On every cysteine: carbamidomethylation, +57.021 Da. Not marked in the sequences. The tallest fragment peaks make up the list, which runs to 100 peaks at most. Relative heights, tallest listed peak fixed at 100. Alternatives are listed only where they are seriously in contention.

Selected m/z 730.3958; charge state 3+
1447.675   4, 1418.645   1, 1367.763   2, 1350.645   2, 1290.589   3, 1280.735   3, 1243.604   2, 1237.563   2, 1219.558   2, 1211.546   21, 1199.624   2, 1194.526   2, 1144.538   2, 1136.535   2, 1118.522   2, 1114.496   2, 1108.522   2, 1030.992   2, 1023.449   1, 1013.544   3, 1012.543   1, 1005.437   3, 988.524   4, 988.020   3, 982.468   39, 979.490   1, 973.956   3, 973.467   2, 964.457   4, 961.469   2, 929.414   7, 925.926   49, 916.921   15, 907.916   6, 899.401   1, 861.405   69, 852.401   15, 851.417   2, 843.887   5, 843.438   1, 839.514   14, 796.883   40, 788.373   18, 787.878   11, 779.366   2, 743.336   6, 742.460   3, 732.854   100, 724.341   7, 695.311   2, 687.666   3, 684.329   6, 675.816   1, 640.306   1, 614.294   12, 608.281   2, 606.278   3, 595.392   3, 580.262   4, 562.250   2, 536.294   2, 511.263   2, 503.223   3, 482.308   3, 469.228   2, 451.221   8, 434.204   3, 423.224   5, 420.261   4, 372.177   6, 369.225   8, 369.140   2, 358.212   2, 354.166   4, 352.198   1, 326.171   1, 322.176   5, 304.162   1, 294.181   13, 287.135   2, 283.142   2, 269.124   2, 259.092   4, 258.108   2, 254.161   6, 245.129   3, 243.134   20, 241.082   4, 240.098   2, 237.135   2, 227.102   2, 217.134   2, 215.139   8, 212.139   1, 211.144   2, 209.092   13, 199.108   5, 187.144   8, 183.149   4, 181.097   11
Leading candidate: TLPSTNHASPSGSLPFLLPPR
ID confidence: strong
Precursor mass error: +0.7 ppm | Share of listed intensity explained: 12% | Source protein: Thioredoxin-like fold domain-containing protein (CTHT_0051560, G0SDF1) | Location: 89-109 | Protein's organism: Chaetomium thermophilum | Neutral mass: 2188.166 Da
Annotation: [(369.23, "y3"), (482.31, "y4"), (595.39, "y5"), (742.46, "y6"), (839.51, "y7"), (420.26, "y7(2+)"), (1280.74, "y12"), (1367.76, "y13"), (988.02, "y19(2+)"), (215.14, "b2"), (254.16, "y2-H2O"), (352.20, "y3-NH3"), (294.18, "b3-H2O"), (1219.56, "b13-H2O"), (187.14, "a2"), (988.52, "y19(2+) 13C")]

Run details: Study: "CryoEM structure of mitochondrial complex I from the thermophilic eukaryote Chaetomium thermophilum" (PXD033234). Species sampled: Thermochaetoides thermophila. Proteins were cut into peptides with trypsin. Mass spectrometer: Orbitrap Fusion Lumos. Fragmentation method: HCD.